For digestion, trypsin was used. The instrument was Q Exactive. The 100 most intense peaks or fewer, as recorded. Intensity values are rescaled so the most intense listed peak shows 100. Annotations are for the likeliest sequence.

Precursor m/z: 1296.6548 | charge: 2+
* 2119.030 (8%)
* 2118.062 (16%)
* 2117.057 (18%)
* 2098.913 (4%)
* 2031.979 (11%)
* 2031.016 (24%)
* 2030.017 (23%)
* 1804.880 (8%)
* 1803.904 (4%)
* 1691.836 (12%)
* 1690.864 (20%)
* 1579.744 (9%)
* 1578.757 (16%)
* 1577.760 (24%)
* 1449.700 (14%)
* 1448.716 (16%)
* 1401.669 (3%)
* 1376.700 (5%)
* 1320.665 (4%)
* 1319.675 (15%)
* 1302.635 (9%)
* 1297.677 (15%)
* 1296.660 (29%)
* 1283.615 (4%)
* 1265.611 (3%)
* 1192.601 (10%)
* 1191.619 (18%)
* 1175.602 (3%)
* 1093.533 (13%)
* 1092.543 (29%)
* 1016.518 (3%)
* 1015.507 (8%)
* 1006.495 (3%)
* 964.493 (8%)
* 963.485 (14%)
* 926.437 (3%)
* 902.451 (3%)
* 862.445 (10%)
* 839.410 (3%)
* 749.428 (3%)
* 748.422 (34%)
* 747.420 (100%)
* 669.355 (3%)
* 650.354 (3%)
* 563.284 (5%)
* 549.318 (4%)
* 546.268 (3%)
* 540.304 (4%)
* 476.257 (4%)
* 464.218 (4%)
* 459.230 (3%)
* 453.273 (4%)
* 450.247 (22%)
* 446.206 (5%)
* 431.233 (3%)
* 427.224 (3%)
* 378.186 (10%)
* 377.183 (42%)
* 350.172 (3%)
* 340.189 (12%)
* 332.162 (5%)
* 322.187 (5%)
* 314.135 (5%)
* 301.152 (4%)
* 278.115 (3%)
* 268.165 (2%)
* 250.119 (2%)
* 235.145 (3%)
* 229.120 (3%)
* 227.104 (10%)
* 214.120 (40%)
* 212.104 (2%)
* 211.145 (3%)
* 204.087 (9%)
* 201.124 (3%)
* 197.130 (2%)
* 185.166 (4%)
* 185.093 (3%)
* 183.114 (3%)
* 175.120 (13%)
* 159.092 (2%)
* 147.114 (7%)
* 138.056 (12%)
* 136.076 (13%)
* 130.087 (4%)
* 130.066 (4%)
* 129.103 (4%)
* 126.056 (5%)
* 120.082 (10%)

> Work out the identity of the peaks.
175.120: y1
322.187: y2
450.247: y3
549.318: y4
650.354: y5
747.420: y6
862.445: y7
963.485: y8
1092.543: y9
1191.619: y10
1319.675: y11
1448.716: y12
1577.760: y13
1690.864: y14
1803.904: y15
2030.017: y17
1015.507: y17^2
2117.057: y18
214.120: b2
377.183: b3
476.257: b4
563.284: b5
902.451: b8
1401.669: b12
1302.635: y11-NH3
1006.495: y17-H2O^2
459.230: b4-NH3
546.268: b5-NH3
183.114: internal TV-H2O
185.093: internal SP
201.124: internal TV
227.104: internal PE
229.120: internal VE
250.119: internal NY-CO
278.115: internal NY
314.135: internal SPE
332.162: internal YVS-H2O
340.189: internal PEL
350.172: internal YVS
427.224: internal SPEL
453.273: internal PELL
464.218: internal NYVS
120.082: Imm-F
136.076: Imm-Y
378.186: b3 13C
748.422: y6 13C
749.428: y6 13C2
964.493: y8 13C
1578.757: y13 13C
2031.016: y17 13C
2118.062: y18 13C

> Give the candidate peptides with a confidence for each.
VNYVSPELLEEQVETDPTVQFR
Match confidence: 99%